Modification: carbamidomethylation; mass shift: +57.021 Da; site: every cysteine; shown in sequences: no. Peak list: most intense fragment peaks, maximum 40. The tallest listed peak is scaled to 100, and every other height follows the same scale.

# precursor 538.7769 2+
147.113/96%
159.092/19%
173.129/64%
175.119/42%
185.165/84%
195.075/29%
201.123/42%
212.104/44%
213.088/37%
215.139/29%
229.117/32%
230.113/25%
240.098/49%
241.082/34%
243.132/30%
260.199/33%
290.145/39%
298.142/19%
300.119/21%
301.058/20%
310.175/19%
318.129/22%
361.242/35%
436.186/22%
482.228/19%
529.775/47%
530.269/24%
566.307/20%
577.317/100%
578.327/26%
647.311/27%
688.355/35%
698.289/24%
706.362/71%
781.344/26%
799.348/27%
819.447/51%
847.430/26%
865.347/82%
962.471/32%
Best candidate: QELESETLK (99%)
Elemental formula: C45H77N11O19 | Calculated monoisotopic mass: 1075.5397 Da | Error: -0.4 ppm | Explained intensity: 51% | Cleavages seen: 6 of 8 | Species: Homo sapiens | Observed mass: 1075.539 Da | Peptide ends: one end was not made by the enzyme | Residues the ladder does not order: Q1-E2, S5-E6
Peak identities:
y1	147.113
internal TL	215.139
a2	230.113
b2-H2O	240.098
b2-NH3	241.082
internal EL	243.132
y2	260.199
internal SET-H2O	300.119
internal SET	318.129
y3	361.242
b4-H2O	482.228
precursor-H2O²⁺	529.775
precursor-NH3²⁺	530.269
y5	577.317
y6-H2O	688.355
b6-H2O	698.289
y6	706.362
b7-H2O	799.348
y7	819.447

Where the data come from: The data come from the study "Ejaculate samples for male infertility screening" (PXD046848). Organism: Homo sapiens. Cleaved with trypsin. Tandem mass spectra were obtained on Q Exactive HF.